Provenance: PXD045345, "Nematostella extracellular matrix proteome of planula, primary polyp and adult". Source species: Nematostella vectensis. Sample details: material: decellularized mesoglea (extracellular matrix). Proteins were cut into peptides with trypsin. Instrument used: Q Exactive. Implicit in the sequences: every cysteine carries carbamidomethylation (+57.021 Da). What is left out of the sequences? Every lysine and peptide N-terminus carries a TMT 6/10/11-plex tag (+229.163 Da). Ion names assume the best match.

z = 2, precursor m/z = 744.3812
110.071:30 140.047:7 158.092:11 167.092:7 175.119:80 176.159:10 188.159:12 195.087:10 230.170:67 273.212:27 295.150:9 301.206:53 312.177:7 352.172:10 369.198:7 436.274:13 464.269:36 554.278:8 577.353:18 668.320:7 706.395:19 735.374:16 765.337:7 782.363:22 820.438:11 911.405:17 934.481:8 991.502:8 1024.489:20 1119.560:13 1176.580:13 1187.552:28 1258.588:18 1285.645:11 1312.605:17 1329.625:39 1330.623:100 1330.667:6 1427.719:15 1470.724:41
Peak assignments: y(1) 175.119, cleaved tag 230.170, b(1) 301.206, b(2) 464.269, imm(H) 110.071, y(10) 1187.552, a(1) 273.212, y(7) 782.363, y(9) 1024.489, b(4) 706.395, b(3) 577.353, y(8) 911.405, p-H2O++ 735.374, b(9) 1176.580, a(2) 436.274, b(8) 1119.560, y(1)-NH3 158.092, b(5) 820.438, int GH 195.087, y(3)-NH3 352.172, y(2)-NH3 295.150, b(6) 934.481, y(5) 554.278, b(7) 991.502, y(2) 312.177, y(7)-NH3 765.337, y(6) 668.320, int GH-CO 167.092, y(3) 369.198
Interpretation: AYLENNGQGHR
ID confidence: 0.99
Other candidates: none close
Chemical formula: C60[13C]4H99N20[15N]O20 | Backbone bonds with an ion: 10 of 10 | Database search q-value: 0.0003 | Order not fixed by the main ion series: none